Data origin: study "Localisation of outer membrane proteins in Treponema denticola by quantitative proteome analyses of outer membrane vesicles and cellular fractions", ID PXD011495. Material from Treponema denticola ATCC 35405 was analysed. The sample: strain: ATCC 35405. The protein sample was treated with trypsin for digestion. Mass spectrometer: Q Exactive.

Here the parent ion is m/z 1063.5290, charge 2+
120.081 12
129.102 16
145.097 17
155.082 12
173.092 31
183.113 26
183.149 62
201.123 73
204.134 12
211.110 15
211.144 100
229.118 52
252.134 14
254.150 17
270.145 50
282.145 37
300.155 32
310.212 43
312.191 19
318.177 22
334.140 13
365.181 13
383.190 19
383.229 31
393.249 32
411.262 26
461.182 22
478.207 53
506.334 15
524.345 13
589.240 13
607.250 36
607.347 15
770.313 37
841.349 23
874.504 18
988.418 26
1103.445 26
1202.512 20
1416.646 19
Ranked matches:
  EVATPLVTLVDFAYEC[+57.0215]NGK (confidence 99%)
Elemental formula: C95H148N22O31S; Calculated monoisotopic mass: 2125.0402 Da; Error: +1.5 ppm; Bonds covered: 12 of 18; From protein: TldD/PmbA family protein (TDE_1293, Q73N62); Protein's organism: Treponema denticola; Precursor neutral mass: 2125.043 Da; Stretches of unproven order: E1-V2, T4-V7, T8-L9, G18-K19
Fragment annotation: 120.081 imm. F, 129.102 y1-H2O, 145.097 int AT-CO, 155.082 int AT-H2O, 173.092 int AT, 183.149 int PL-CO, 201.123 a2, 204.134 y2, 211.110 b2-H2O, 211.144 int PL, 229.118 b2, 252.134 int ATP-H2O, 270.145 int ATP, 282.145 b3-H2O, 300.155 b3, 310.212 int PLV, 312.191 int TPL, 318.177 y3, 334.140 int DFA, 383.190 b4-H2O, 383.229 int ATPL, 411.262 int TPLV, 461.182 y4-NH3, 478.207 y4, 524.345 int PLVTL, 589.240 y5-H2O, 607.250 y5, 770.313 y6, 841.349 y7, 988.418 y8, 1103.445 y9, 1202.512 y10, 1416.646 y12